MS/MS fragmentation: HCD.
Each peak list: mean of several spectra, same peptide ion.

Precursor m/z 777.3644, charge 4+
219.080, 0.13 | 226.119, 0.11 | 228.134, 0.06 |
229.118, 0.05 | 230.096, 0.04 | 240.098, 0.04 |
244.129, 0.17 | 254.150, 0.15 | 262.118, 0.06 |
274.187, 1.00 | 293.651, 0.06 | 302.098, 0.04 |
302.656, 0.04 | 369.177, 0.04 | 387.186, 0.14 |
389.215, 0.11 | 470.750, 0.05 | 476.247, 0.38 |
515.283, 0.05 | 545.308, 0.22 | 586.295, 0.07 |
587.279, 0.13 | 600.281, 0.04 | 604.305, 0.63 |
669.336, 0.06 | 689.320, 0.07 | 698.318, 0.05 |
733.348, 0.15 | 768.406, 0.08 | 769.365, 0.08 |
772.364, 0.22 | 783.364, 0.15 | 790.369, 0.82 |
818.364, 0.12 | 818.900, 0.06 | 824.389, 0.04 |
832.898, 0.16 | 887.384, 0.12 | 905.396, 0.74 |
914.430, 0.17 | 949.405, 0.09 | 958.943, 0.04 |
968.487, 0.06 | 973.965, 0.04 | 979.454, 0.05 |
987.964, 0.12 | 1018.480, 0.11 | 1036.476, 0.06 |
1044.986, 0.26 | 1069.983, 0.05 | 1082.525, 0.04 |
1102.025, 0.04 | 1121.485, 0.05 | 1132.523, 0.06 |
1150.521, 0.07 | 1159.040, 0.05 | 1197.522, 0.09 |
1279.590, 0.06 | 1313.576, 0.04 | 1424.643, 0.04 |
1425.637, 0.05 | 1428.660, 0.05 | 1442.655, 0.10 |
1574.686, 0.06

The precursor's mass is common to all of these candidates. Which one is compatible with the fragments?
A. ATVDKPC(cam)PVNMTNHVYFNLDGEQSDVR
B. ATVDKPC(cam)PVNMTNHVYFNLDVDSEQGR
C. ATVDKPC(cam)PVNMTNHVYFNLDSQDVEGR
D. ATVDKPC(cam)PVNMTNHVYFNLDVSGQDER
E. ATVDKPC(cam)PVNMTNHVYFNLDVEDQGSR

A fits best. Number of matched b and y ions: 25 for A, 19 for B, 19 for C, 19 for D and 20 for E.

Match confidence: 0.99
Ions assigned: y(2) +VR at 274.187, y(3) +D at 389.215, y(4) +S at 476.247, y(5) +Q at 604.305, y(5)(2+) at 302.656, y(6) +E at 733.348, y(7) +G at 790.369, y(8) +D at 905.396, y(9) +L at 1018.480, y(10) +N at 1132.523, y(11) +F at 1279.590, y(12) +Y at 1442.655, y(18)(2+) at 1069.983, b(4) at 387.186, b(5) +K at 515.283, b(7) +PC(cam) at 772.364, b(9) +PV at 968.487, b(10) +N at 1082.525, b(13) +MTN at 1428.660, b(14)(2+) +H at 783.364, b(15)(2+) +V at 832.898, b(16)(2+) +Y at 914.430, b(17)(2+) +F at 987.964, b(18)(2+) +N at 1044.986, b(20)(2+) +LD at 1159.040, y(5)-H2O at 586.295, y(5)-NH3 at 587.279, y(5)-H2O(2+) at 293.651, y(8)-H2O at 887.384, y(12)-H2O at 1424.643, y(12)-NH3 at 1425.637, b(3)-H2O at 254.150, b(4)-H2O at 369.177, b(15)-NH3(2+) at 824.389, b(17)-NH3(2+) at 979.454, b(18)-NH3(2+) at 1036.476, b(20)-NH3(2+) at 1150.521, NL internal at 228.134, LD internal at 229.118, DK internal at 244.129, FN internal at 262.118, DGE internal at 302.098